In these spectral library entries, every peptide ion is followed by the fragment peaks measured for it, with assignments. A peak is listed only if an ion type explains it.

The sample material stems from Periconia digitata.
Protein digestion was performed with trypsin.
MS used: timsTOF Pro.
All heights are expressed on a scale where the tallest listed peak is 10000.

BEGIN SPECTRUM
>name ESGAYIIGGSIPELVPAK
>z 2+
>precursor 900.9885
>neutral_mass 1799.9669
# MZ, int, assignment
1800.961, 10000, prec
1067.602, 5679, y11
621.285, 3328, b6
1180.685, 3115, y12
734.366, 2903, b7
753.445, 2827, y7
1010.580, 1648, y10
315.198, 1179, y3
508.198, 1076, b5
1048.522, 970, b11
603.269, 805, b6-H2O
716.355, 698, b7-H2O
953.567, 601, y9
791.390, 601, b8
1293.777, 535, y13
1486.774, 523, b15
1030.510, 476, b11-H2O
480.204, 455, a5
792.942, 405, y16++
773.384, 338, b8-H2O
593.290, 331, a6
935.439, 274, b10
490.187, 272, b5-H2O
379.158, 165, SGAY internal
917.422, 143, b10-H2O
527.344, 127, y5
END SPECTRUM
Certainty: firm, 99%

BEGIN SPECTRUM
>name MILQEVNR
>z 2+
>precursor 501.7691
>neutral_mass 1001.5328
# MZ, int, assignment
758.410, 10000, y6
645.326, 4775, y5
517.268, 2466, y4
871.496, 1605, y7
628.302, 873, y5-NH3
741.385, 731, y6-NH3
627.317, 392, y5-H2O
388.226, 380, y3
245.129, 378, b2
217.133, 367, a2
379.710, 324, y6++
289.157, 281, y2
371.189, 212, y6-NH3++
499.256, 152, y4-H2O
END SPECTRUM
Certainty: firm, 99%